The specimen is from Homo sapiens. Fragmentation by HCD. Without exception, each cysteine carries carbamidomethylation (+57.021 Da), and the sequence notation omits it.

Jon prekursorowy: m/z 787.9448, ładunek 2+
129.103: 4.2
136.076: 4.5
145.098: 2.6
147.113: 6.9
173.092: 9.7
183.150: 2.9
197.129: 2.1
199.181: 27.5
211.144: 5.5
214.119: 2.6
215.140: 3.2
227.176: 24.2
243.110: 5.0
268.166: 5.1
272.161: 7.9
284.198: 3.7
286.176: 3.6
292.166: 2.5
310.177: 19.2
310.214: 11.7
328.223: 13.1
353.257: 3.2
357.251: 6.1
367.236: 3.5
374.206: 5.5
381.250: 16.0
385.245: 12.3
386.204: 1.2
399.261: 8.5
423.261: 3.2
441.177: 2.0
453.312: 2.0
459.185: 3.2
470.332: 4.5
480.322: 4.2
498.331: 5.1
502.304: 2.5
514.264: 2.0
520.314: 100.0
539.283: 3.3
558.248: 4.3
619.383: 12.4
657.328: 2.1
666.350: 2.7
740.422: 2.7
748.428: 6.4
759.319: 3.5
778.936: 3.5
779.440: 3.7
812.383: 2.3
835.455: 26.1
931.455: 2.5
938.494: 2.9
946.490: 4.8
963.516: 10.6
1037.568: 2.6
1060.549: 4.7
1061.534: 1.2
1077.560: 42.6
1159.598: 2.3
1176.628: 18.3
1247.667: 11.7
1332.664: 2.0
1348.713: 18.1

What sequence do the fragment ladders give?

From precursor m/z 787.9448 and charge 2+, the neutral mass comes to 1573.875 Da.

The y series goes from the C-terminus, and its starting value is water plus a proton (19.018):
y1 147.113: +128.095 = K
y2 310.177: +163.064 = Y
y3 423.261: +113.084 = L/I
y4 520.314: +97.053 = P
y5 619.383: +99.069 = V
y6 748.428: +129.045 = E
y7 835.455: +87.027 = S
y8 963.516: +128.061 = Q
y9 1077.560: +114.044 = N
y10 1176.628: +99.068 = V
y11 1247.667: +71.039 = A
y12 1348.713: +101.046 = T
MH+ - last y ion: 226.17 = a gap consistent with L/I + L/I

b series (read from the N-terminus; start 1.007, a proton):
b2 227.176: +226.169 = a gap consistent with L/I + L/I
b3 328.223: +101.047 = T
b4 399.261: +71.038 = A
b5 498.331: +99.070 = V

Result: [gap 226.169]TAVNQSEVPLYK, incomplete where a mass is shown. Leu and Ile weigh the same, so both are written L.

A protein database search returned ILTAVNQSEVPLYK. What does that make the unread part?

226.169: IL, 226.168 by calculation
The peptide's calculated mass is 1573.872 Da.

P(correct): 99%
Peak assignments: 147.113 = y1; 310.177 = y2; 423.261 = y3; 520.314 = y4; 619.383 = y5; 748.428 = y6; 835.455 = y7; 963.516 = y8; 1077.560 = y9; 539.283 = y9(2+); 1176.628 = y10; 1247.667 = y11; 1348.713 = y12; 227.176 = b2; 328.223 = b3; 399.261 = b4; 498.331 = b5; 129.103 = y1-18; 292.166 = y2-18; 502.304 = y4-18; 946.490 = y8-17; 1159.598 = y10-17; 666.350 = y12-17(2+); 310.214 = b3-18; 381.250 = b4-18; 480.322 = b5-18; 938.494 = b9-18; 1037.568 = b10-18; 199.181 = a2; 470.332 = a5; 778.936 = parent-18(2+); 145.098 = int. TA-28; 173.092 = int. TA; 183.150 = int. PL-28; 197.129 = int. VP; 211.144 = int. PL; 214.119 = int. VN; 215.140 = int. LT; 243.110 = int. NQ; 268.166 = int. LTA-18; 272.161 = int. TAV; 286.176 = int. LTA; 374.206 = int. PLY; 385.245 = int. LTAV; 386.204 = int. TAVN; 459.185 = int. NQSE; 136.076 = immonium Y; 779.440 = parent-18(2+) isotope